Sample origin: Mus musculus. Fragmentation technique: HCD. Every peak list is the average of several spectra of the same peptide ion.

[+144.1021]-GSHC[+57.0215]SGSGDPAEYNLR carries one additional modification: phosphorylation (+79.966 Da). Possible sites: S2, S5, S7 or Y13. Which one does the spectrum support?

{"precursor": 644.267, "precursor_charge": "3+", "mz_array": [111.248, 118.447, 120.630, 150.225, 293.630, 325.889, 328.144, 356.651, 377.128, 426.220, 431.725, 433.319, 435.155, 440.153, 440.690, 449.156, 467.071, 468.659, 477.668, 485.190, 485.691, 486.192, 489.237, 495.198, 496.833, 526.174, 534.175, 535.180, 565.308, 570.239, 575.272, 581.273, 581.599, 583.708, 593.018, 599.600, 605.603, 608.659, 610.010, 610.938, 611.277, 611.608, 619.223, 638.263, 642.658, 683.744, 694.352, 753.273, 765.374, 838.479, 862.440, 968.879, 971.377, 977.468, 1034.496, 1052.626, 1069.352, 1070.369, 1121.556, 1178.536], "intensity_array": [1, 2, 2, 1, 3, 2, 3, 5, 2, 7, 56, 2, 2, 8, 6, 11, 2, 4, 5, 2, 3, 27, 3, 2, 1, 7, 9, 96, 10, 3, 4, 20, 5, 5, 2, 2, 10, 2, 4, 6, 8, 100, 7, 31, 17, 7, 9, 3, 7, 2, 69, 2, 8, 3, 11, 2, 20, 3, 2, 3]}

Assigned site S5: [+144.1021]-GSHC[+57.0215]S[+79.9663]GSGDPAEYNLR. ion(s): b5²⁺ at 377.128 and y11 at 1178.536 | fits: S5 | does not fit: S7. Putting the modification on S5 matches b4²⁺ at 293.630 and b3 at 426.220; putting it on S2 does not. Placement on S5 fits y7²⁺ at 431.725, b9²⁺ at 535.180 and y7 at 862.440; placement on Y13 does not.

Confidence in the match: secure, 98%
Annotation: [(293.630, "b4²⁺"), (328.144, "b5-H3PO4²⁺"), (356.651, "b6-H3PO4²⁺"), (377.128, "b5²⁺"), (426.220, "b3"), (431.725, "y7²⁺"), (440.153, "b7-H2O²⁺"), (449.156, "b7²⁺"), (468.659, "b8-H2O²⁺"), (477.668, "b8²⁺"), (486.192, "b9-H3PO4²⁺"), (489.237, "y8²⁺"), (526.174, "b9-H2O²⁺"), (535.180, "b9²⁺"), (565.308, "y4"), (570.239, "b11-H3PO4²⁺"), (583.708, "b10²⁺"), (611.608, "prec-H3PO4³⁺"), (619.223, "b11²⁺"), (638.263, "prec-H2O³⁺"), (683.744, "b12²⁺"), (694.352, "y5"), (862.440, "y7"), (971.377, "b9-H3PO4"), (977.468, "y8"), (1034.496, "y9"), (1069.352, "b9"), (1070.369, "b9+i"), (1178.536, "y11")]